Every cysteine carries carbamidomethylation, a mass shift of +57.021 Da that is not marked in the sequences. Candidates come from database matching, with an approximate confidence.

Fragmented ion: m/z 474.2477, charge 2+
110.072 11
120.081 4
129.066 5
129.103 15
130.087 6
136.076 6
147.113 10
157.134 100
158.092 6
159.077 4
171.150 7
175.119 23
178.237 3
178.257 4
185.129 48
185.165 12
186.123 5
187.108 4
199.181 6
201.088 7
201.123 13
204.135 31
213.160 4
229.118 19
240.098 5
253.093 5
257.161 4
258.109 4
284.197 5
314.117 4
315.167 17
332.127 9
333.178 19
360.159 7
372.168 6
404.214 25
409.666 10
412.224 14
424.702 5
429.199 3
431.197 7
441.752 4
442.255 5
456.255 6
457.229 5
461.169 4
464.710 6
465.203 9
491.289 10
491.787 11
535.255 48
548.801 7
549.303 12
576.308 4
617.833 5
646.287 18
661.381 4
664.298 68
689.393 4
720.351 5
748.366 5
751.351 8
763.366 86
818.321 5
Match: ALVEMAEGK, 0.99
Modifications: none
Calculated mass: 946.4794 Da
Precursor mass error: +1.6 ppm
Bonds covered: 7 of 8
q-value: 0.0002
Source protein: Carbon monoxide dehydrogenase/acetyl-CoA synthase subunit beta (P27989)
Position in protein: 123-131
Observed mass: 946.481 Da
Peptide ends: one end was not made by the enzyme
Stretches of unproven order: A1-L2
Assigned peaks: {"129.103": "y1-18", "130.087": "y1-17", "147.113": "y1", "157.134": "a2", "185.129": "b2", "185.165": "internal-LV-28", "186.123": "y2-18", "187.108": "y2-17", "201.088": "internal-AE", "201.123": "internal-VE-28", "204.135": "y2", "213.160": "internal-LV", "229.118": "internal-VE", "240.098": "internal-AEG-18", "258.109": "internal-AEG", "284.197": "b3", "314.117": "internal-EMA-18", "315.167": "y3-18", "332.127": "internal-EMA", "333.178": "y3", "360.159": "internal-VEM", "404.214": "y4", "431.197": "internal-VEMA", "461.169": "internal-EMAE", "535.255": "y5", "646.287": "y6-18", "664.298": "y6", "763.366": "y7"}

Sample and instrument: The sample derives from Moorella thermoacetica ATCC 39073. Enzymatic digestion was performed using trypsin. Recorded with HCD fragmentation (instrument: Orbitrap Fusion Lumos).